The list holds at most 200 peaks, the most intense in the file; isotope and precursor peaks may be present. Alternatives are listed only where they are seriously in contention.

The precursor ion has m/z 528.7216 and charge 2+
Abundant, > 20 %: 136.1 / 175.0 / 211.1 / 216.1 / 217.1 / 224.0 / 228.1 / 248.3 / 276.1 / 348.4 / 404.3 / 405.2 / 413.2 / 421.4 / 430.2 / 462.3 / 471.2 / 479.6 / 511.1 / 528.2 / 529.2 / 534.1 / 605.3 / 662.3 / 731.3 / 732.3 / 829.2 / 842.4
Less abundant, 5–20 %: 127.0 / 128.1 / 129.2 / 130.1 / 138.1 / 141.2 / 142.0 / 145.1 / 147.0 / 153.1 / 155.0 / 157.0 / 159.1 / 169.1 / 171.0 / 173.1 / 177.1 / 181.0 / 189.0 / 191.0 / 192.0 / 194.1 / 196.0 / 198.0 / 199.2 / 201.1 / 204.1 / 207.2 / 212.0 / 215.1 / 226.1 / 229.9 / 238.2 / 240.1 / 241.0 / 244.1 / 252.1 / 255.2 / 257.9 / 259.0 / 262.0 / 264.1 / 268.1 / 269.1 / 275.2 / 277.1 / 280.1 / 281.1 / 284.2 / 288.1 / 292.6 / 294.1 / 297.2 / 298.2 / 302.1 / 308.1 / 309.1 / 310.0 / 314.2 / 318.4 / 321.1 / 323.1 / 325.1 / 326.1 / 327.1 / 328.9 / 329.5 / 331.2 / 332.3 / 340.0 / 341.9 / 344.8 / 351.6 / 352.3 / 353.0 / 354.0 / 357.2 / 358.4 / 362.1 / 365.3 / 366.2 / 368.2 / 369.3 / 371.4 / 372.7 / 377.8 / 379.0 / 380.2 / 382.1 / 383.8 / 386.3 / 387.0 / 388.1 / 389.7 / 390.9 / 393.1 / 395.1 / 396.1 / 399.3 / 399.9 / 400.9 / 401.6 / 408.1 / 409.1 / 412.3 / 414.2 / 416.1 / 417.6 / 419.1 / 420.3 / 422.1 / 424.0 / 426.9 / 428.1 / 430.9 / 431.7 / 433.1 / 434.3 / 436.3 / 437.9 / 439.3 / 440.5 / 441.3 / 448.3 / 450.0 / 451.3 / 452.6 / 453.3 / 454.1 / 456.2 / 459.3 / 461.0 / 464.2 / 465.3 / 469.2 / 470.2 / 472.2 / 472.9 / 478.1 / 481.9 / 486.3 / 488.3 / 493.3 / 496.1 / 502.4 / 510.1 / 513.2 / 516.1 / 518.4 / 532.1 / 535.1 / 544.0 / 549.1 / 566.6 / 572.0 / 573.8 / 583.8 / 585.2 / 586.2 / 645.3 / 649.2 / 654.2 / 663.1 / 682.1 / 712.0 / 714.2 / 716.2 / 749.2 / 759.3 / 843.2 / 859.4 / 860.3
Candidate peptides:
  VQS[+79.9663]QEETR (0.99)
Mods: phosphorylation on S3 | Calculated mass: 1055.4285 Da | Matched intensity: 19% | Bonds covered: 5 of 7 | Neutral mass: 1055.429 Da | Stretches of unproven order: V1-Q2, Q4-E5
Annotated peaks:
731.3 → y6-H3PO4
479.6 → parent-H3PO4²⁺
276.1 → y2
430.2 → y7-H3PO4²⁺
211.1 → b2-NH3
732.3 → y6-H3PO4 13C
405.2 → y3
228.1 → b2
175.0 → y1
662.3 → y5
829.2 → y6
859.4 → y7-H3PO4
157.0 → y1-H2O
395.1 → b3
663.1 → y5 13C

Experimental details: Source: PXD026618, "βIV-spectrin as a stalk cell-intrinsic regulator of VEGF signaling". Organism of origin: Mus musculus. Recorded for this sample: material: endothelial cells; extract: phosphopeptide enrichment, TiO2. Acquired on Orbitrap Fusion Lumos. Fragment masses are of low resolution, good to about 0.5 m/z.